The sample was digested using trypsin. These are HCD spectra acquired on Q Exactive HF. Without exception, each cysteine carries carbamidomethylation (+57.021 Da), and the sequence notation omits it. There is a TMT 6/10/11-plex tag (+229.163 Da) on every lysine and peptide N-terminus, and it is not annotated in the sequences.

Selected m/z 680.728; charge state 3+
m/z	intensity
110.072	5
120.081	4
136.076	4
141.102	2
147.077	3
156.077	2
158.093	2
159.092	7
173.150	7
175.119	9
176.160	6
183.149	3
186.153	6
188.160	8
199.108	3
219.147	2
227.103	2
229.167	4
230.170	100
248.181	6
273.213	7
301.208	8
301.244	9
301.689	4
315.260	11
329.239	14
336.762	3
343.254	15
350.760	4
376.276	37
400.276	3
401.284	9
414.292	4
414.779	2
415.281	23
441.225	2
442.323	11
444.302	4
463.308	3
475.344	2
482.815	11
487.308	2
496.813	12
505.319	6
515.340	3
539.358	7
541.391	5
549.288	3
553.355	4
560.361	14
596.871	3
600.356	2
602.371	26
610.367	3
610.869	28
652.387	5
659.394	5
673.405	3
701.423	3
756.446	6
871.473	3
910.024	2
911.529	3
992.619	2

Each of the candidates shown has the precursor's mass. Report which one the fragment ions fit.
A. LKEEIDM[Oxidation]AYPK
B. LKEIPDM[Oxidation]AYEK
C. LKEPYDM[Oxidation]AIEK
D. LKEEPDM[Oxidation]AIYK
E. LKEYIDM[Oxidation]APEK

E; LKEYIDM[Oxidation]APEK. Match counts for b and y ions: 4 for A, 5 for B, 5 for C, 4 for D and 12 for E.

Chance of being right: 0.99
Peaks accounted for: 376.276 (y1), 505.319 (y2), 602.371 (y3), 301.689 (y3(2+)), 673.405 (y4), 343.254 (b1), 350.760 (b2(2+)), 415.281 (b3(2+)), 992.619 (b4), 496.813 (b4(2+)), 553.355 (b5(2+)), 610.869 (b6(2+)), 487.308 (y2-18), 756.446 (y5-64), 871.473 (y6-64), 315.260 (a1), 659.394 (prec-64(3+)), 136.076 (imm(Y)), 230.170 (intact tag)